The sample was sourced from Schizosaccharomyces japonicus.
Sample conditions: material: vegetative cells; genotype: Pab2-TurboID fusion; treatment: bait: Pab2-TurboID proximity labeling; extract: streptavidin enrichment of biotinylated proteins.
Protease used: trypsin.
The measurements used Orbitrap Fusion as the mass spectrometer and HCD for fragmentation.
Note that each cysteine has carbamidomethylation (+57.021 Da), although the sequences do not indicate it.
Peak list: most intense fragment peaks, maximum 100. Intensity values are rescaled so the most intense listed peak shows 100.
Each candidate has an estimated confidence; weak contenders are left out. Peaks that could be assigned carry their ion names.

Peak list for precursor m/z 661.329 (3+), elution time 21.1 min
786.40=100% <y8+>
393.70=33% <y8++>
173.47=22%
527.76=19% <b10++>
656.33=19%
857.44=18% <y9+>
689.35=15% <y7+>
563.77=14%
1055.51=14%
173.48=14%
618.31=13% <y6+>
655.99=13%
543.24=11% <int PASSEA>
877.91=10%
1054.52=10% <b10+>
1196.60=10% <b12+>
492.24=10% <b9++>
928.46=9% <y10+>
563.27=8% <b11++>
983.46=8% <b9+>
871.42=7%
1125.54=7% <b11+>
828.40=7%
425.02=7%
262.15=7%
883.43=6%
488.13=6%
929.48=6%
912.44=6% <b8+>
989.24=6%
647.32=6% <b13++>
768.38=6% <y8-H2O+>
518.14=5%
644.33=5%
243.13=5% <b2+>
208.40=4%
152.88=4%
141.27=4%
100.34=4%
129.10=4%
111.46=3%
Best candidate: LEDAKPEEAAAAPASSEAPK (90%)
Monoisotopic mass: 1980.9640 Da
Intensity explained: 60%
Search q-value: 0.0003
From protein: Acetyltransferase component of pyruvate dehydrogenase complex (lat1, B6K1P7)
Taxon: Schizosaccharomyces japonicus
Order not fixed by the main ion series: L1-E2, D3-E8, S15-K20